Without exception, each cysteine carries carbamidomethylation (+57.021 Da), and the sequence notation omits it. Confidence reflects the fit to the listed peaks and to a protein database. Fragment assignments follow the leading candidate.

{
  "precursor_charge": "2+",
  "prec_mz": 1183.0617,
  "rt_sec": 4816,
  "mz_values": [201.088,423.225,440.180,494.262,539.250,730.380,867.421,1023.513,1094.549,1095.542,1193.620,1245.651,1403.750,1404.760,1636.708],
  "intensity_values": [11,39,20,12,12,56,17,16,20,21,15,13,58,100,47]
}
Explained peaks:
867.421 y8
1023.513 y10 +GV
1094.549 y11 +A
1193.620 y12 +V
1403.750 y14 +PI
201.088 b2 +EA
440.180 b5-H2O
539.250 b6-H2O
Ranking:
* EAEGAVM[Oxidation]EEPIVAGVATDFSQAK: 0.90
Mods: oxidation on M7
Elemental formula: C101H161N25O38S
Monoisotopic mass: 2364.1155 Da
Precursor mass error: -2.8 ppm
Intensity explained: 37%
Bonds covered: 6 of 22
Protein match: Aspartate kinase (NMQ05_13965, A0ACD4B3Z8)
Protein positions: 251-273

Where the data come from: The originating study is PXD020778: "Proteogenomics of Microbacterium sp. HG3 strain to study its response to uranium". Sample from Microbacterium sp. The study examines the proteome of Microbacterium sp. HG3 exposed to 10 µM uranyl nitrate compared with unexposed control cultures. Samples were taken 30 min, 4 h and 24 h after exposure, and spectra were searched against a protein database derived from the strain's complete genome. Sample details: strain: HG3. Digest: trypsin. For these measurements the instrument was Q Exactive HF.